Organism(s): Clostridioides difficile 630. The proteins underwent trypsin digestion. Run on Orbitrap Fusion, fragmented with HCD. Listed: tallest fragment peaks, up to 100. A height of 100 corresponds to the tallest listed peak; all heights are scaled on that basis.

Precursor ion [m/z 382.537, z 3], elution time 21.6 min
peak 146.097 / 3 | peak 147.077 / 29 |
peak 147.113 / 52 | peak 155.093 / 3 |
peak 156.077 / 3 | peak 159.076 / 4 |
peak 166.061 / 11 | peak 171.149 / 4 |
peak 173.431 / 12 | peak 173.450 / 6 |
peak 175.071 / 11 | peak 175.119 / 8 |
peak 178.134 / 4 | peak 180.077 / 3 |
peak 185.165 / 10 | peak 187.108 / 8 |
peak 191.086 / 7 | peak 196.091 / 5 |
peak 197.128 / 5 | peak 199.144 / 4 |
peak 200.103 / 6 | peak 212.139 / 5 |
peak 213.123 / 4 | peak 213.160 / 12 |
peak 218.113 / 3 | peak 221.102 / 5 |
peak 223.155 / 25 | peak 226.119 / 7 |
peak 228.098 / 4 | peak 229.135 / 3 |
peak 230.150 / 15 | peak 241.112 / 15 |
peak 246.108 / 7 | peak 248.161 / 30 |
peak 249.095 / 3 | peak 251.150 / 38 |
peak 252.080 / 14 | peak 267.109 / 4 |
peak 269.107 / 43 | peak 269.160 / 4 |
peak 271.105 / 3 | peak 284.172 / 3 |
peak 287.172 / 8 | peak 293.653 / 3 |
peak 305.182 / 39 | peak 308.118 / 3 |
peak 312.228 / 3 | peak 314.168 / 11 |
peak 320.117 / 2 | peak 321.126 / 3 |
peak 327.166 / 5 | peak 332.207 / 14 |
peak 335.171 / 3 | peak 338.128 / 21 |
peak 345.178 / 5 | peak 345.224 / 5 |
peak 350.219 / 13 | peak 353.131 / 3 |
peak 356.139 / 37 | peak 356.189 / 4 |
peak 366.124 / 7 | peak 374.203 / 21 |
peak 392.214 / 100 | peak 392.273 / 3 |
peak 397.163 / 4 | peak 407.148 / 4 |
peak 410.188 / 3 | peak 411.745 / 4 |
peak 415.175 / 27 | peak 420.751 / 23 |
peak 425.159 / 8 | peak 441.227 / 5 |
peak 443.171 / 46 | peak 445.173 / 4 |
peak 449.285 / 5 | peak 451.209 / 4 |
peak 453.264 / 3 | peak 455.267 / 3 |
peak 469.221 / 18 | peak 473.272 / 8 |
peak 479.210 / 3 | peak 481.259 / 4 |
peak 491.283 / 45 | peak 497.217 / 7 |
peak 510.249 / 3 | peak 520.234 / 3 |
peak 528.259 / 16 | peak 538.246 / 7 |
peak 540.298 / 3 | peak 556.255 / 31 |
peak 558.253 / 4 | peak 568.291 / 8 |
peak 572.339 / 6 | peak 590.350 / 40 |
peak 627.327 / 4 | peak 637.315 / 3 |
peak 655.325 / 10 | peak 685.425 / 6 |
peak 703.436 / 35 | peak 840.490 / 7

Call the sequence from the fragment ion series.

The precursor sits at m/z 382.537 with charge 3+, so the neutral mass is 1144.589 Da.

y series, read from the C-terminus, beginning at water plus a proton (19.018):
y1 147.113: +128.095 = K
y2 248.161: +101.048 = T
y3 305.182: +57.021 = G
y4 392.214: +87.032 = S
y5 491.283: +99.069 = V
y6 590.350: +99.067 = V
y7 703.436: +113.086 = L/I
y8 840.490: +137.054 = H
From the final y ion to the whole peptide (MH+): 305.11 = residues left unassigned

Stepping through the b ions from the N-terminus, beginning from a proton (1.007):
b2 175.071: +174.064 = perhaps A + C, or S + S (order unknown)
b4 443.171: +268.100 = perhaps H + M (order unknown)
b5 556.255: +113.084 = L/I
b6 655.325: +99.070 = V

Across the two ladders, b 175.071 to the complement of y 840.490: 131.04 = M

Partial sequence: [174.064]MHLVVSGTK. I and L are not distinguished.

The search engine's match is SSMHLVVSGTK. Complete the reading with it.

174.064 = SS (calculated 174.064)
The peptide's calculated mass is 1144.591 Da.

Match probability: 0.99
What each peak is: 147.077: a2 | 147.113: y1 | 159.076: GT internal | 171.149: VV-CO internal | 175.071: b2 | 185.165: LV-CO internal | 187.108: VS internal | 199.144: VV internal | 213.160: LV internal | 223.155: HL-CO internal | 228.098: SGT-H2O internal | 230.150: y2-H2O | 241.112: MH-CO internal | 246.108: SGT internal | 248.161: y2 | 251.150: HL internal | 269.107: MH internal | 287.172: y3-H2O | 305.182: y3 | 312.228: LVV internal | 338.128: SMH-H2O internal | 345.178: VSGT internal | 350.219: HLV internal | 356.139: SMH internal | 374.203: y4-H2O | 392.214: y4 | 411.745: y8-H2O²⁺ | 415.175: a4 | 420.751: y8²⁺ | 425.159: b4-H2O | 443.171: b4 | 449.285: HLVV internal | 469.221: SMHL internal | 473.272: y5-H2O | 481.259: MHLV internal | 491.283: y5 | 528.259: a5 | 538.246: b5-H2O | 556.255: b5 | 572.339: y6-H2O | 590.350: y6 | 627.327: a6 | 637.315: b6-H2O | 655.325: b6 | 685.425: y7-H2O | 703.436: y7 | 840.490: y8